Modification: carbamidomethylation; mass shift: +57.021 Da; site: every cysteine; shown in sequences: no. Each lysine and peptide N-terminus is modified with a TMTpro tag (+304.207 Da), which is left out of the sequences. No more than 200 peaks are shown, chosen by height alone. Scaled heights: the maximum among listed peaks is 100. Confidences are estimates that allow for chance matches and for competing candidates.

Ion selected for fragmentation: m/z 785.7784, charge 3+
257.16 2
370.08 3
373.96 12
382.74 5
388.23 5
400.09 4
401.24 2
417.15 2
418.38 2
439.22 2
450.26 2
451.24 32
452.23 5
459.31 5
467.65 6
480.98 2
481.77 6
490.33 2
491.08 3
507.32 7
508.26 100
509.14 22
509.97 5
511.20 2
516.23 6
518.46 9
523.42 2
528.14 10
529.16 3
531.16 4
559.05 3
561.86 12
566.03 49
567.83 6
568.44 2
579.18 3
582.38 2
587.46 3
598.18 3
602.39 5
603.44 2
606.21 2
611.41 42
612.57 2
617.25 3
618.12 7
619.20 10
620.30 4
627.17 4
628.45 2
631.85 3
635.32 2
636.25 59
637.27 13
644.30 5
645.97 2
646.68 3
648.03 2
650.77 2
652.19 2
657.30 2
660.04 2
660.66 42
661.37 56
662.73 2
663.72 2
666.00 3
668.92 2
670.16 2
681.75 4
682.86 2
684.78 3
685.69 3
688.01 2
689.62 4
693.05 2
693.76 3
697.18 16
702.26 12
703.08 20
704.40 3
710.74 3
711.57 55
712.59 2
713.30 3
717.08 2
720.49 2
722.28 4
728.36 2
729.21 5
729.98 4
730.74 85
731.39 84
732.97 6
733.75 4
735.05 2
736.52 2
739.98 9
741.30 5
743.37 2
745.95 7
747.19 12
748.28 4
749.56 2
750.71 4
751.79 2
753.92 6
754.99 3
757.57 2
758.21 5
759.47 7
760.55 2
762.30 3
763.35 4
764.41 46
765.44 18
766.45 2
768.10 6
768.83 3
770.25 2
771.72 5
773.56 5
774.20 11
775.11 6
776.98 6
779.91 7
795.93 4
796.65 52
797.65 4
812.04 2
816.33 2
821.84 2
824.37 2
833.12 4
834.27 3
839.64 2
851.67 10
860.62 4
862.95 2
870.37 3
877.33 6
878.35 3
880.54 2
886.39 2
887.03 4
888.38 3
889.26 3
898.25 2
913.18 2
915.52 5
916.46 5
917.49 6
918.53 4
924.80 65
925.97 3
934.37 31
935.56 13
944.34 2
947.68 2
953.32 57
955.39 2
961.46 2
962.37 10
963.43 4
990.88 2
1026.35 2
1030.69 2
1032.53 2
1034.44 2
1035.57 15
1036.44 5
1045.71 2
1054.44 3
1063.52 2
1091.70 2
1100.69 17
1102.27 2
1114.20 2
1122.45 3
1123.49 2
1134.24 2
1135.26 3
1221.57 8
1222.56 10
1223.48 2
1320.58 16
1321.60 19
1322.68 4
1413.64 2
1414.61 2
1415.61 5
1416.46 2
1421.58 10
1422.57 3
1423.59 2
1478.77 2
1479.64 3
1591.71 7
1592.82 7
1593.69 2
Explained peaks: 451.24 (y1), 452.23 (y1 iso1), 508.26 (y2), 509.14 (y2 iso1), 518.46 (y7++), 561.86 (b7++), 606.21 (b3), 611.41 (b8++), 619.20 (y3-NH3), 620.30 (y3-NH3 iso1), 636.25 (y3), 637.27 (y3 iso1), 660.66 (b9++), 697.18 (y10++), 702.26 (b10-H2O++ or b4-H2O), 711.57 (b10++), 730.74 (b11-H2O++), 739.98 (b11++), 764.41 (y4), 765.44 (y4 iso1), 796.65 (b12++), 851.67 (b13-H2O++), 924.80 (b14++), 934.37 (y6), 935.56 (y6 iso1), 953.32 (b15++), 962.37 (b6), 963.43 (b6 iso1), 1035.57 (y7), 1036.44 (y7 iso1), 1122.45 (b7), 1123.49 (b7 iso1), 1221.57 (b8), 1320.58 (b9), 1421.58 (b10), 1422.57 (b10 iso1), 1478.77 (b11), 1591.71 (b12), 1592.82 (b12 iso1)
Interpretation: TVTNLECVVTGLQQGK
Posterior probability: 99%
Modified residues: only the fixed ones
Elemental formula: C89[13C]14H177N23[15N]4O32S
Precursor mass error: +0.4 ppm
Bond coverage: 11 of 15
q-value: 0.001
Protein match: Titin (TTN, Q8WZ42)
Position in protein: 18388-18403
Observed mass: 2354.313 Da
Residues the ladder does not order: T1-T3, N4-E6

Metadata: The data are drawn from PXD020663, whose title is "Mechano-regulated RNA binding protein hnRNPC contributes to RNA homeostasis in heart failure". This one is from Homo sapiens. The digestion used trypsin. Spectra were acquired by CID fragmentation; the instrument was Orbitrap Fusion Lumos. Fragment m/z values are accurate only to about 0.5.